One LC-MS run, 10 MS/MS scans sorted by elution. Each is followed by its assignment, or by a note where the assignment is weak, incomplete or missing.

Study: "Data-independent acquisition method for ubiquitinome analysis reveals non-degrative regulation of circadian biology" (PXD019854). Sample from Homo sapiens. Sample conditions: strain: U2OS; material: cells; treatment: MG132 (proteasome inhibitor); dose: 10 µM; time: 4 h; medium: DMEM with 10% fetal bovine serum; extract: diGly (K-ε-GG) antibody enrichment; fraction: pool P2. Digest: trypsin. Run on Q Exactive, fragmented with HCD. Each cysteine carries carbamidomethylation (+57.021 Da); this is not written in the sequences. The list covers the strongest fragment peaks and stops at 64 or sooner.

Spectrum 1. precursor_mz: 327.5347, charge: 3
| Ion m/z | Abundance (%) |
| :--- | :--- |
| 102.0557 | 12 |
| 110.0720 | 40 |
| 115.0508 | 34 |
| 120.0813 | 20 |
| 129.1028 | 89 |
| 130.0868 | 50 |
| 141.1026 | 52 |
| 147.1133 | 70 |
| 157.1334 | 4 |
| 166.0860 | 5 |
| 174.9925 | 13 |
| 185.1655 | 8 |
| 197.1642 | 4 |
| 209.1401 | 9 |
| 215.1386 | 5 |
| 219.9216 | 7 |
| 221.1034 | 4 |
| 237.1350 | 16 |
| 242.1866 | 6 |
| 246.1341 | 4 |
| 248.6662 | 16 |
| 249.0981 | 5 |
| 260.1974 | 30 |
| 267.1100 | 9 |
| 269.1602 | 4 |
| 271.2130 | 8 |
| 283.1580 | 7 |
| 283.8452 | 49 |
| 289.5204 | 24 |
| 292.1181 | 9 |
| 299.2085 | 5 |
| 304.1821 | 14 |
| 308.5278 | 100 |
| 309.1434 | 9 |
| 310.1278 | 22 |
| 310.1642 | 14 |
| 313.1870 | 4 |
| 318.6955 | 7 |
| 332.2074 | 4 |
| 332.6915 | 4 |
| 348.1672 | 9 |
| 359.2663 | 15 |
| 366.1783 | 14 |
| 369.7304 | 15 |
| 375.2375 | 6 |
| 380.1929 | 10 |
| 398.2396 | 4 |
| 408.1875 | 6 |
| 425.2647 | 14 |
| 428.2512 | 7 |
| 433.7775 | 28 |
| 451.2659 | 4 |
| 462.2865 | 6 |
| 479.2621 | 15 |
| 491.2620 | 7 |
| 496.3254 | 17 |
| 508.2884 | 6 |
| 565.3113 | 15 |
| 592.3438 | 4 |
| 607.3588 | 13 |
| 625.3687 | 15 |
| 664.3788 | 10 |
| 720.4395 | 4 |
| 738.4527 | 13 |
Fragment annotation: 147.1133 (y1 +K), 260.1974 (y2 +I), 359.2663 (y3 +V), 496.3254 (y4 +H), 248.6662 (y4^2), 625.3687 (y5 +E), 313.1870 (y5^2), 738.4527 (y6 +L), 369.7304 (y6^2), 129.1028 (y1-H2O), 130.0868 (y1-NH3), 242.1866 (y2-H2O), 607.3588 (y5-H2O), 304.1821 (y5-H2O^2), 720.4395 (y6-H2O), 348.1672 (internal EHV-H2O), 366.1783 (internal EHV), 380.1929 (internal LEH), 479.2621 (internal LEHV), 102.0557 (imm(E)), 110.0720 (imm(H))
Candidate peptides: {"K[GG]LEHVIK": "very strong, 99%"}

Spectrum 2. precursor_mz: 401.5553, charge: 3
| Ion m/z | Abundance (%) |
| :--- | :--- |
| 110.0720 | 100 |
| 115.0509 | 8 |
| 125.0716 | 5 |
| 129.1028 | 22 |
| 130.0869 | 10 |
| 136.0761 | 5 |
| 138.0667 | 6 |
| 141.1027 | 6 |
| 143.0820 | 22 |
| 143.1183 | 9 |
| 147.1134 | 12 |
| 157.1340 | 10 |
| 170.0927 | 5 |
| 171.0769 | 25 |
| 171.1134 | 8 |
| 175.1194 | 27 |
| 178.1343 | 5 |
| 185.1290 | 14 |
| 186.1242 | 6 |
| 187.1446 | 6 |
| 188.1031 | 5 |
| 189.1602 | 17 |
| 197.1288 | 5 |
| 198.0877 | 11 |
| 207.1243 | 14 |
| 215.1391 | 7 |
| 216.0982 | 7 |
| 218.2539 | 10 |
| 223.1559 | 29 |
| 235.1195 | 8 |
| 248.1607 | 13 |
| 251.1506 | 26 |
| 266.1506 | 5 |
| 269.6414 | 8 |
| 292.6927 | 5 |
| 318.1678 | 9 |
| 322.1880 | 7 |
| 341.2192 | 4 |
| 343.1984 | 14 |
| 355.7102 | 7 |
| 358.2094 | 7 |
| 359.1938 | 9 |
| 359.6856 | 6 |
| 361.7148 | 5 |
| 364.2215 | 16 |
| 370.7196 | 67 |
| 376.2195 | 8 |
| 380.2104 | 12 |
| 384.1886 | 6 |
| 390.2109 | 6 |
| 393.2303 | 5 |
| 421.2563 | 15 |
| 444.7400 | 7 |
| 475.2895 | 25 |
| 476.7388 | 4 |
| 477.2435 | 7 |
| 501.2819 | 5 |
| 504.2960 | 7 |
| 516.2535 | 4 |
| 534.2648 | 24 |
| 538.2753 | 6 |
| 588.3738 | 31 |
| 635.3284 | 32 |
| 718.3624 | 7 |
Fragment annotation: 175.1194 (y1 +R), 390.2109 (y3 +TN), 477.2435 (y4 +S), 534.2648 (y5 +G), 185.1290 (b2 +LA), 516.2535 (y5-H2O), 157.1340 (a2)
Candidate peptides: {"LAK[GG]EIGSTNR": "strong, 90%"}
Apparently also in the isolation window: HLAVM[Oxidation]PHPER, 3+, precursor 401.54. Ions: 251.1506 (b2), 322.1880 (b3), 421.2563 (b4), 538.2753 (y4), 635.3284 (y5)

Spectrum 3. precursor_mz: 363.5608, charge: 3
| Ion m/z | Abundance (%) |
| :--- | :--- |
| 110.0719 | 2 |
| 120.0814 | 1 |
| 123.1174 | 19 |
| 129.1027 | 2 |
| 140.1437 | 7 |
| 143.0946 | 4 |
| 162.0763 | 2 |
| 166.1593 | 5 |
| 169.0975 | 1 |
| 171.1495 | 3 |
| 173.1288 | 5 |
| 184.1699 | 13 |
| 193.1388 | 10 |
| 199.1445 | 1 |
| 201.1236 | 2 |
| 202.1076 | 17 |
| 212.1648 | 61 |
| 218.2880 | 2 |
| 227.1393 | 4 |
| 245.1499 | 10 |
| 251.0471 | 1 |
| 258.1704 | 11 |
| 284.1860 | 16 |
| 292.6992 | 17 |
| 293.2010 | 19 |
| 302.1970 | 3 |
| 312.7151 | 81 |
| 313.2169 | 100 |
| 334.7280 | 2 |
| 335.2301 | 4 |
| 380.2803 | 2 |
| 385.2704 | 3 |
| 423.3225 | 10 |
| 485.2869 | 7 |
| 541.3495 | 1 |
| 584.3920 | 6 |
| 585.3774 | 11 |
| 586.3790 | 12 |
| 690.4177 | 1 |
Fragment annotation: 690.4177 (y5), 199.1445 (b2 +VV), 129.1027 (y1-H2O), 171.1495 (a2)
Candidate peptides: {"VVTVVTTK[GG]K": "moderate, 70%", "VVTVVTTKK[GG]": "very weak, 20%"}
Too few site-determining ions to place the modification firmly.

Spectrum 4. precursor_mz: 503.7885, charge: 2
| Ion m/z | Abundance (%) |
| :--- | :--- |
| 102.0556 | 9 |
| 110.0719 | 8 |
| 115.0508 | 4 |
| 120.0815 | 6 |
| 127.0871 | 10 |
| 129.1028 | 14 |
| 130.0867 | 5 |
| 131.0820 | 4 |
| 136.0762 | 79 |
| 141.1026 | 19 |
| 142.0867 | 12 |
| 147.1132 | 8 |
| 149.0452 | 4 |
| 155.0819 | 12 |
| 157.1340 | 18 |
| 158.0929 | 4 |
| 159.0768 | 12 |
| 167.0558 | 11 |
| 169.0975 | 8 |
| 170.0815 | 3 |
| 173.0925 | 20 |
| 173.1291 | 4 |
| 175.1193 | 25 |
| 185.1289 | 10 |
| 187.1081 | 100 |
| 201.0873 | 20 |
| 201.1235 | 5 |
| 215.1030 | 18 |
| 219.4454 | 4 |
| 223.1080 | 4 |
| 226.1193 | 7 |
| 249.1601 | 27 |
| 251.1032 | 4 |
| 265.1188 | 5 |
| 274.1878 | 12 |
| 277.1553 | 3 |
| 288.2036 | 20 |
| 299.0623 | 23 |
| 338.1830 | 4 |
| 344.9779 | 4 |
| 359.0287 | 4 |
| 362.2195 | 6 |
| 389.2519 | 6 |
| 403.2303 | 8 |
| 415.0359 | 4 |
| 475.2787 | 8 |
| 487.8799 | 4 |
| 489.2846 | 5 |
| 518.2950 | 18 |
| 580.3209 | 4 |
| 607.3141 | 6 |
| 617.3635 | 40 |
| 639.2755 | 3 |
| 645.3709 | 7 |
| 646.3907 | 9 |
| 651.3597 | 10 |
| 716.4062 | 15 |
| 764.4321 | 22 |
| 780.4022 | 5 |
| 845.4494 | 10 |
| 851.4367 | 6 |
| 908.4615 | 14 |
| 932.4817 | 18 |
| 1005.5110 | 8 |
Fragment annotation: 175.1193 (y1 +R), 288.2036 (y2 +L), 518.2950 (y4 +TE), 617.3635 (y5 +V), 764.4321 (y6 +F), 489.2846 (b3 +K[GG]FV), 158.0929 (y1-NH3), 362.2195 (a2), 102.0556 (imm(E)), 120.0815 (imm(F))
Candidate peptides: {"K[GG]FVTELR": "very strong, 99%"}

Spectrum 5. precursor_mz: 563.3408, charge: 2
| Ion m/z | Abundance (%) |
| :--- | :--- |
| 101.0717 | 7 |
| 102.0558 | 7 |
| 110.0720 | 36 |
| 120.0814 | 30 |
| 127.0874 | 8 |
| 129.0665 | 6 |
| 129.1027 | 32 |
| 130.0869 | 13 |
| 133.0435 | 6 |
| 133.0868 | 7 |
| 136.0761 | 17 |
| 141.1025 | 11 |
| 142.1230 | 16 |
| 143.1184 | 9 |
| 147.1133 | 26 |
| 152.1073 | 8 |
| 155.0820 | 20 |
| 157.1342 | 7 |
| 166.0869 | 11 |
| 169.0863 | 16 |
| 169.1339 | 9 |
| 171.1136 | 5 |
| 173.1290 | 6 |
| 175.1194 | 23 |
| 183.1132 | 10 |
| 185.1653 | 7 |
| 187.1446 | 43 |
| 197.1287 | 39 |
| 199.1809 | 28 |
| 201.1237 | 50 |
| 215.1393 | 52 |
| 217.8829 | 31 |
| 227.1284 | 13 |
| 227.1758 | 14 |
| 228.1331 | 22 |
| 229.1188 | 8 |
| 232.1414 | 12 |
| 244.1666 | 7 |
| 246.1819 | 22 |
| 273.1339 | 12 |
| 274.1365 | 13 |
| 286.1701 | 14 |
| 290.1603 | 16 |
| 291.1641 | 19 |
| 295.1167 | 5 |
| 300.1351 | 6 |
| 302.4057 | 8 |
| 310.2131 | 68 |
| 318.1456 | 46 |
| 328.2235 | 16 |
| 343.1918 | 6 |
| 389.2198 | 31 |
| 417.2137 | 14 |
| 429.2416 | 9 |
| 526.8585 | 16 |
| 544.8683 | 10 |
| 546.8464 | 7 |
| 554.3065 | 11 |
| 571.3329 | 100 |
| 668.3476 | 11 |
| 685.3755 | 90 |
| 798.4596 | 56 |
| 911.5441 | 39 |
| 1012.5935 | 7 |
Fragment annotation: 175.1194 (y1 +R), 232.1414 (y2 +G), 571.3329 (y4 +PK[GG]), 286.1701 (y4^2), 685.3755 (y5 +N), 343.1918 (y5^2), 798.4596 (y6 +L), 911.5441 (y7 +L), 1012.5935 (y8 +T), 215.1393 (b2 +LT), 328.2235 (b3 +L), 554.3065 (y4-NH3), 668.3476 (y5-NH3), 197.1287 (b2-H2O), 310.2131 (b3-H2O), 187.1446 (a2), 199.1809 (internal LL-CO), 227.1758 (internal LL), 228.1331 (internal LN)
Candidate peptides: {"LTLLNPK[GG]GR": "very strong, 99%"}

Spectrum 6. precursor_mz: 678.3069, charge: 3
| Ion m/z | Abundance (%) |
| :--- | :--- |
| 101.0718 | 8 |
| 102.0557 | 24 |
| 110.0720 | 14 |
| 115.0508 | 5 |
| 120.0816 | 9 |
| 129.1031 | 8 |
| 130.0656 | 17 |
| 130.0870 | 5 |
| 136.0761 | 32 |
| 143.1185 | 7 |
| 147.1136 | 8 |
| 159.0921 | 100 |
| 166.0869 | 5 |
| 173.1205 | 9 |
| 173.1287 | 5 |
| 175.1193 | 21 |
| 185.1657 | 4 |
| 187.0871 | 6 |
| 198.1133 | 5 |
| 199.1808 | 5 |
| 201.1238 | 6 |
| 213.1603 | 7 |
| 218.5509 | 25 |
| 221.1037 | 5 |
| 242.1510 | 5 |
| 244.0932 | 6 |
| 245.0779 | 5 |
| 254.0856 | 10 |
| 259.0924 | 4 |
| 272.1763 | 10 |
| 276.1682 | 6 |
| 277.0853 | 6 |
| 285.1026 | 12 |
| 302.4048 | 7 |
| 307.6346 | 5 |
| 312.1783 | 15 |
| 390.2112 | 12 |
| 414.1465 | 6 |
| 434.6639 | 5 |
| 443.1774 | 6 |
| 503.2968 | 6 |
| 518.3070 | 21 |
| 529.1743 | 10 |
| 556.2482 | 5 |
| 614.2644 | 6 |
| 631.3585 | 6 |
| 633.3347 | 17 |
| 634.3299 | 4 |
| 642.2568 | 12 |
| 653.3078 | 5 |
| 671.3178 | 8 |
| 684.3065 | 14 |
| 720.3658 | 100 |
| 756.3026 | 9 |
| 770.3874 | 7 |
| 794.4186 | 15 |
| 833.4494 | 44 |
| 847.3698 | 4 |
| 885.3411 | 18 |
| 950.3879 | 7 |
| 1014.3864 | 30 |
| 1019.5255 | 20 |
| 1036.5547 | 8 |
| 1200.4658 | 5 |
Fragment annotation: 175.1193 (y1 +R), 276.1682 (y2 +T), 518.3070 (y3 +K[GG]), 633.3347 (y4 +D), 720.3658 (y5 +S), 833.4494 (y6 +I), 1019.5255 (y7 +W), 285.1026 (b2 +M[Oxidation]H), 414.1465 (b3 +E), 529.1743 (b4 +D), 642.2568 (b5 +I), 756.3026 (b6 +N), 885.3411 (b7 +E), 443.1774 (b7^2), 1014.3864 (b8 +E), 1200.4658 (b9 +W), 221.1037 (b2-CH4SO), 434.6639 (b7-NH3^2), 950.3879 (b8-CH4SO), 614.2644 (a5), 173.1287 (internal IS-CO), 201.1238 (internal IS), 244.0932 (internal NE), 245.0779 (internal ED), 259.0924 (internal EE), 102.0557 (imm(E)), 110.0720 (imm(H)), 159.0921 (imm(W))
Candidate peptides: {"M[Oxidation]HEDINEEWISDK[GG]TR": "very strong, 99%"}

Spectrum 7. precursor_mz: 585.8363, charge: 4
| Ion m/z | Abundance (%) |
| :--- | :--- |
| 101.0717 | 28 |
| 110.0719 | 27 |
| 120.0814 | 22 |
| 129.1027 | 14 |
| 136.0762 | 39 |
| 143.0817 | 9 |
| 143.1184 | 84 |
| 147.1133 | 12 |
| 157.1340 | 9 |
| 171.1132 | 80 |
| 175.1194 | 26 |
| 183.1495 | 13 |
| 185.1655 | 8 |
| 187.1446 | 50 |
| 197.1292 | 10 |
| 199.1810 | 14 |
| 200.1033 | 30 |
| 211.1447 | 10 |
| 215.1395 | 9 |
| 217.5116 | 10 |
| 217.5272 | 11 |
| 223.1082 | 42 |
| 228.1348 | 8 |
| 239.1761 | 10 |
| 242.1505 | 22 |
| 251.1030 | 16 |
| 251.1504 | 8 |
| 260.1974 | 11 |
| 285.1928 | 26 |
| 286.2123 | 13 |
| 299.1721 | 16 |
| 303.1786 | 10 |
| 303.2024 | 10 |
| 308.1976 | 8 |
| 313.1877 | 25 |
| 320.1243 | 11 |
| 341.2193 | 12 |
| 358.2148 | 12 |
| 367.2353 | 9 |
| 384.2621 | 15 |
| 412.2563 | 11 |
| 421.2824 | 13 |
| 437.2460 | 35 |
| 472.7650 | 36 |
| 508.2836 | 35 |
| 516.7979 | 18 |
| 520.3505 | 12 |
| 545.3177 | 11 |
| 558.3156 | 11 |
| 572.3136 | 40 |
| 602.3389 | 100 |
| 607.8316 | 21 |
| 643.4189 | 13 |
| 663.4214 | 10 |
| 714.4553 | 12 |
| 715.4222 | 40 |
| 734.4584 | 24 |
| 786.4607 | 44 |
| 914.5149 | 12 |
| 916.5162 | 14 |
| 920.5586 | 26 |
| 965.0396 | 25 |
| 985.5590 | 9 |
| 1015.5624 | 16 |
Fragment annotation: 175.1194 (y1 +R), 303.1786 (y2 +Q), 545.3177 (y3 +K[GG]), 602.3389 (y4 +G), 715.4222 (y5 +L), 358.2148 (y5^2), 786.4607 (y6 +A), 914.5149 (y7 +Q), 985.5590 (y8 +A), 916.5162 (y16^2), 965.0396 (y17^2 +P), 171.1132 (b2 +VA), 242.1505 (b3 +A), 299.1721 (b4 +G), 412.2563 (b5 +L), 143.1184 (a2), 384.2621 (a5), 200.1033 (internal AAG), 308.1976 (internal LPP), 313.1877 (internal QAL), 421.2824 (internal LPPI), 520.3505 (internal PPILV), 101.0717 (imm(Q)), 110.0719 (imm(H))
Candidate peptides: {"VAAGLPPILVHTDAAQALGK[GG]QR": "very strong, 99%"}

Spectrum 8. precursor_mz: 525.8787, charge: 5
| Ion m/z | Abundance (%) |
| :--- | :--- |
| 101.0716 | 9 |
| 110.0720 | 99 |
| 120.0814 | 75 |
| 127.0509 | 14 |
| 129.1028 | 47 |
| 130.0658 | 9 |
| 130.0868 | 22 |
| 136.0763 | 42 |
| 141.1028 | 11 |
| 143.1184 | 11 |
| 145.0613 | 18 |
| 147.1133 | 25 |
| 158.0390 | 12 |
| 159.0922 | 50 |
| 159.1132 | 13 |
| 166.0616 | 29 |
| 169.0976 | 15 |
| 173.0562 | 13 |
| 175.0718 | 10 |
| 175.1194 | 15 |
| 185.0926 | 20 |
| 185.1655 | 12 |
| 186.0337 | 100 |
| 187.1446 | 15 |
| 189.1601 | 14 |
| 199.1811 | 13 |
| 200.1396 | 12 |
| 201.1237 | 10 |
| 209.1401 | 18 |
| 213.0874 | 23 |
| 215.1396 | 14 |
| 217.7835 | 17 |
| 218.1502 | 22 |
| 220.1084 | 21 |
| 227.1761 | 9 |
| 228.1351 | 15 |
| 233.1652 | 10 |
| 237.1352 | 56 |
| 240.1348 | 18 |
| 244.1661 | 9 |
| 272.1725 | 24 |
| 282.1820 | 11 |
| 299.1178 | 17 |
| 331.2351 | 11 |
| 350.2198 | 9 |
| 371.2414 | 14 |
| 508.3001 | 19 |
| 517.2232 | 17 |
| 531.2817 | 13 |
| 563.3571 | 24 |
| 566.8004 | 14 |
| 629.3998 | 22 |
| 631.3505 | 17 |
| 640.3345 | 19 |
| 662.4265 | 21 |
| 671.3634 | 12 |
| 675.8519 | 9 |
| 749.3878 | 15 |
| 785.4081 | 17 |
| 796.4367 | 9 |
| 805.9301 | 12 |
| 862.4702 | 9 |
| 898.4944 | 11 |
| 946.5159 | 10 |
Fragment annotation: 147.1133 (y1 +K), 218.1502 (y2 +A), 331.2351 (y3 +I), 629.3998 (y6 +GQI), 675.8519 (y12^2), 749.3878 (y13^2 +F), 805.9301 (y14^2 +L), 862.4702 (y15^2 +I), 946.5159 (y17^2 +PA), 631.3505 (y17^3), 173.0562 (b2 +DG), 129.1028 (y1-H2O), 130.0868 (y1-NH3), 200.1396 (y2-H2O), 201.1237 (y2-NH3), 145.0613 (a2), 282.1820 (internal PAI), 350.2198 (internal LVH), 101.0716 (imm(Q)), 110.0720 (imm(H)), 120.0814 (imm(F))
Candidate peptides: {"DGLVHPDPAILFHTCHSVGQIIAK": "strong, 90%"}

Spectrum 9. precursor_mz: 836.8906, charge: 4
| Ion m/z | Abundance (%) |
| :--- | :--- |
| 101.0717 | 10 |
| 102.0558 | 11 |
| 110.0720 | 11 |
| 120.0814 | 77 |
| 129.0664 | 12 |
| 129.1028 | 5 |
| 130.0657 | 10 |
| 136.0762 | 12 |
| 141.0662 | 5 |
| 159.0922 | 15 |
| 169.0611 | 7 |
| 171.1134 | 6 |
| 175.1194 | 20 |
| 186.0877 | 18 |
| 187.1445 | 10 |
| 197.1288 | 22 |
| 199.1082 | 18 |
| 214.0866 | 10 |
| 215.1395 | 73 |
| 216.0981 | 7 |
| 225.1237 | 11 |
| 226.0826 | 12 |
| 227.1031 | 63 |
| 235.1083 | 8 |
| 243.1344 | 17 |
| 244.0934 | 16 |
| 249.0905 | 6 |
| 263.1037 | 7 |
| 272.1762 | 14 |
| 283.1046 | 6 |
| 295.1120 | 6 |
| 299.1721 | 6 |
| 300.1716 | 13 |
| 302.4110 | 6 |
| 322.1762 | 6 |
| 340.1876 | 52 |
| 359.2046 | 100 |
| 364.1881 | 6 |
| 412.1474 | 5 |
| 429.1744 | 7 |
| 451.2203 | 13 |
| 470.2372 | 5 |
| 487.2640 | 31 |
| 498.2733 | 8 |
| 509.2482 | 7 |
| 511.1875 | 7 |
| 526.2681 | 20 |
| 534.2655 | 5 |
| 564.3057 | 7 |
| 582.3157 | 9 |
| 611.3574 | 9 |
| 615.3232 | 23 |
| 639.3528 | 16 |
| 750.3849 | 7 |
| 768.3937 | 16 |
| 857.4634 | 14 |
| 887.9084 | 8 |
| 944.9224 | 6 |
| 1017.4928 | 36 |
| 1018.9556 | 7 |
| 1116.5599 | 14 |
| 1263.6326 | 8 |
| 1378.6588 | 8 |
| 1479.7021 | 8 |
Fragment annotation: 175.1194 (y1 +R), 359.2046 (y3 +PS), 487.2640 (y4 +Q), 615.3232 (y5 +Q), 857.4634 (y6 +K[GG]), 1017.4928 (y7 +C), 509.2482 (y7^2), 1116.5599 (y8 +V), 1263.6326 (y9 +F), 1378.6588 (y10 +D), 1479.7021 (y11 +T), 944.9224 (y14^2 +DFM[Oxidation]), 243.1344 (b2 +EL), 340.1876 (b3 +P), 582.3157 (b5 +EL), 768.3937 (b6 +W), 470.2372 (y4-NH3), 225.1237 (b2-H2O), 322.1762 (b3-H2O), 451.2203 (b4-H2O), 564.3057 (b5-H2O), 750.3849 (b6-H2O), 102.0558 (a1), 215.1395 (a2), 171.1134 (internal LG), 186.0877 (internal GQ), 199.1082 (internal PE-CO), 216.0981 (internal NE-CO), 226.0826 (internal NE-H2O), 227.1031 (internal PE), 235.1083 (internal FD-CO), 244.0934 (internal NE), 249.0905 (internal M[Oxidation]T), 263.1037 (internal FD), 272.1762 (internal LW-CO), 295.1120 (internal FM[Oxidation]), 299.1721 (internal LGQ), 300.1716 (internal LW), 429.1744 (internal GQNE), 511.1875 (internal DFM[Oxidation]T), 526.2681 (internal PELW), 639.3528 (internal PELWL), 101.0717 (imm(Q)), 120.0814 (imm(F)), 159.0922 (imm(W))
Candidate peptides: {"ELPELWLGQNEFDFM[Oxidation]TDFVCK[GG]QQPSR": "very strong, 99%"}

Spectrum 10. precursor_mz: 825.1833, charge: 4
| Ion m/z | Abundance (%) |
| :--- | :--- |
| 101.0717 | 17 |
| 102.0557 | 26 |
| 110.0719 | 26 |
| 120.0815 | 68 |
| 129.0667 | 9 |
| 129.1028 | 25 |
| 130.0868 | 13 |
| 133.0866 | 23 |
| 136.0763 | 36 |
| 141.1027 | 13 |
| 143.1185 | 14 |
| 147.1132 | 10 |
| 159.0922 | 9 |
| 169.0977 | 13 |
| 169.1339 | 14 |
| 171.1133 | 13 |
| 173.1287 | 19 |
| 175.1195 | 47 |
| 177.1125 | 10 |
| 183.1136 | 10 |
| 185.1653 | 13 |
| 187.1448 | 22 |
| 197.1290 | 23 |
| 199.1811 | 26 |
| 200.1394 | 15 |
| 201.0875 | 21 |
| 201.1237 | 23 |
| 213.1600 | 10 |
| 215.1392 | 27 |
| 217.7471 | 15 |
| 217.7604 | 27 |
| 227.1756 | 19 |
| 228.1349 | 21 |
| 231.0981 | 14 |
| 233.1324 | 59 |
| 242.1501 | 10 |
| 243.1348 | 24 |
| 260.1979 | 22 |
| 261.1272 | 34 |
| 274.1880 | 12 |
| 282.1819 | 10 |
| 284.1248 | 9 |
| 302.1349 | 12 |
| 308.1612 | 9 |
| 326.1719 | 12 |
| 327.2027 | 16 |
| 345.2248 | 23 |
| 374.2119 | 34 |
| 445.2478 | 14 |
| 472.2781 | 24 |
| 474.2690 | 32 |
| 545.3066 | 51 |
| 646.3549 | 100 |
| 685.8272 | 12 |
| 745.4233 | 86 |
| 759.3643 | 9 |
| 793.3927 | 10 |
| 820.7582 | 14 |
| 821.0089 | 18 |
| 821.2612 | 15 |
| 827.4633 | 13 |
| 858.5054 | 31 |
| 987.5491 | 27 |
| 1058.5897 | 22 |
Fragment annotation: 175.1195 (y1 +R), 274.1880 (y2 +V), 345.2248 (y3 +A), 474.2690 (y4 +E), 545.3066 (y5 +A), 646.3549 (y6 +T), 745.4233 (y7 +V), 858.5054 (y8 +L), 987.5491 (y9 +E), 1058.5897 (y10 +A), 261.1272 (b2 +M[Oxidation]I), 374.2119 (b3 +L), 445.2478 (b4 +A), 793.3927 (b7 +SNF), 197.1290 (b2-CH4SO), 233.1324 (a2), 101.0717 (internal GA-CO), 129.0667 (internal GA), 143.1185 (internal AV-CO), 171.1133 (internal AV), 173.1287 (internal VT-CO), 183.1136 (internal VT-H2O), 185.1653 (internal VL-CO), 187.1448 (internal LT-CO), 199.1811 (internal IL-CO), 201.0875 (internal EA), 201.1237 (internal VT), 213.1600 (internal VL), 215.1392 (internal LT), 227.1756 (internal IL), 231.0981 (internal TE), 243.1348 (internal LE), 284.1248 (internal TEA-H2O), 302.1349 (internal TEA), 102.0557 (imm(E)), 120.0815 (imm(F))
Candidate peptides: {"M[Oxidation]ILASNFFK[GG]GAASSVLELTEAELVTAEAVR": "strong, 90%"}